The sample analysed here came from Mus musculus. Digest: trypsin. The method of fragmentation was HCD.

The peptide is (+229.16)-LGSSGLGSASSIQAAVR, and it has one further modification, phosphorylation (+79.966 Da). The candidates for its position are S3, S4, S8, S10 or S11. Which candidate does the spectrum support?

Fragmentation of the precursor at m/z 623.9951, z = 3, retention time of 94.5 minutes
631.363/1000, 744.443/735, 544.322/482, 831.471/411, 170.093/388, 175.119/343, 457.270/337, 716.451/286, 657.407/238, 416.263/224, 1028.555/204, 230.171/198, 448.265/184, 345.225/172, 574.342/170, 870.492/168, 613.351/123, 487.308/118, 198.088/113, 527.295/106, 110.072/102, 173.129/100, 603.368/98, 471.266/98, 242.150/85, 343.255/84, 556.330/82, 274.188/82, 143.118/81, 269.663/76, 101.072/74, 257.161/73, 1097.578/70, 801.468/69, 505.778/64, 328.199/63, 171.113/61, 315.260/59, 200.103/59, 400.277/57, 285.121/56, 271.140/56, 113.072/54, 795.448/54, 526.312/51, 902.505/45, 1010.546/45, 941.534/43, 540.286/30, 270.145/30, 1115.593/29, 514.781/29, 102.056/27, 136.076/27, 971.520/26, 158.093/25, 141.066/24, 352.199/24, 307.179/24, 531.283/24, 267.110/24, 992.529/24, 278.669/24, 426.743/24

On the basis of y_8 at 831.471 and y_9 at 902.505, the site that fits is S8, not S10. The ions y_8 at 831.471 and y_9 at 902.505 fit S8 and not S11. Judged by b_4 at 574.342, b_5 at 631.363 and b_7 at 801.468, the fit is to S8 and not to S4. The modification is placed on S8, which gives (+229.16)-LGSSGLGS(+79.97)ASSIQAAVR.

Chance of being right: 99%
Identified fragments: immonium Q (101.07); int(GL-CO) (143.12); y_1-NH3 (158.09); int(GL) (171.11); y_1 (175.12); int(QA) (200.10); cleaved tag (230.17); int(IQ) (242.15); y_2-NH3 (257.16); int(QAA) (271.14); y_2 (274.19); a_1 (315.26); y_3-NH3 (328.20); b_1 (343.26); y_3 (345.23); b_2 (400.28); y_4 (416.26); b_3 (487.31); y_11-H3PO4^2 (514.78); y_5-NH3 (527.30); y_5 (544.32); b_4-H2O (556.33); b_4 (574.34); a_5 (603.37); b_5-H2O (613.35); b_5 (631.36); y_6 (657.41); a_6 (716.45); b_6 (744.44); b_7 (801.47); y_8 (831.47); b_8-H3PO4 (870.49); y_9 (902.51); b_9-H3PO4 (941.53); y_10-H3PO4 (971.52); b_10-H3PO4 (1028.56); b_11-H3PO4 (1115.59)